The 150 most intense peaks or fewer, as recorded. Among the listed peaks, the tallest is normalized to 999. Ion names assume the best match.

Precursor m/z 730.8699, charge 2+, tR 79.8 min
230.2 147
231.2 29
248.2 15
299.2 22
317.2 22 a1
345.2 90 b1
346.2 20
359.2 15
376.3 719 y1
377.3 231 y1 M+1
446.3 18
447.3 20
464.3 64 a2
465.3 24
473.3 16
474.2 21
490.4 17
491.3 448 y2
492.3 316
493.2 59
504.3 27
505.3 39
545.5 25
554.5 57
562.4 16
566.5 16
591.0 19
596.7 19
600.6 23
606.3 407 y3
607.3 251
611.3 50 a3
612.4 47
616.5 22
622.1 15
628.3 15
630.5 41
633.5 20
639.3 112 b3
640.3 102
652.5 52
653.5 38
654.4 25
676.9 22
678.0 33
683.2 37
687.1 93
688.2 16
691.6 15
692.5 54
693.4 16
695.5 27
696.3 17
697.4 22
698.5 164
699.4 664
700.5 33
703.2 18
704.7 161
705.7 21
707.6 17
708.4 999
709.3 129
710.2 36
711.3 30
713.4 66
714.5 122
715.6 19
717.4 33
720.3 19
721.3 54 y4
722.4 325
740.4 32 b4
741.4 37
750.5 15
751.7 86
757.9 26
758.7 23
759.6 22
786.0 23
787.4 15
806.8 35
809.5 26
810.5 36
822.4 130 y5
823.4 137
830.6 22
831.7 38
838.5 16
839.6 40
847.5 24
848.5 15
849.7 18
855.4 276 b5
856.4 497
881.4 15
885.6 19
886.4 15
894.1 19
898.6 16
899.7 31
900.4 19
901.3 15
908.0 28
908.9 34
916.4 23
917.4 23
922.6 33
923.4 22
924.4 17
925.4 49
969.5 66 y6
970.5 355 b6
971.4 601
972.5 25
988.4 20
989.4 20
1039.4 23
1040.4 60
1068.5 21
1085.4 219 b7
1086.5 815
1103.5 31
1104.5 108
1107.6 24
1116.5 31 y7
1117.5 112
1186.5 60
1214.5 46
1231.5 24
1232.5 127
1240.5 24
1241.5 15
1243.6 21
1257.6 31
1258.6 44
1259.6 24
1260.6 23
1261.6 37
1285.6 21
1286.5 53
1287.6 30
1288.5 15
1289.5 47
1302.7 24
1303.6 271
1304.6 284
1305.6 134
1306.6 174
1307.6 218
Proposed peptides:
#1 (tmt)-S(fo)FFTDDDK(tmt) | 90%
Precursor error: +1.1 ppm; Share of listed intensity explained: 25%; Protein match: Rho GDP-dissociation inhibitor 2 (ARHGDIB, P52566); Position in protein: 176-183; Observed mass: 1459.725 Da

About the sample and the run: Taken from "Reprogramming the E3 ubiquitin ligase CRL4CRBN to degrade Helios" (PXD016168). The analysed material came from Homo sapiens. The sample: run type: fraction series; strain: Jurkat; material: cells; health: T-cell acute lymphoblastic leukemia cell line; time: 4 hours; tmt channels: vehicle (DMSO) x3, ALV1 1 µM, ALV2 1 µM; fraction: 2. Proteolytic enzyme: trypsin. Acquired on Orbitrap Fusion Lumos with CID. Fragment masses are of low resolution, good to about 0.5 m/z.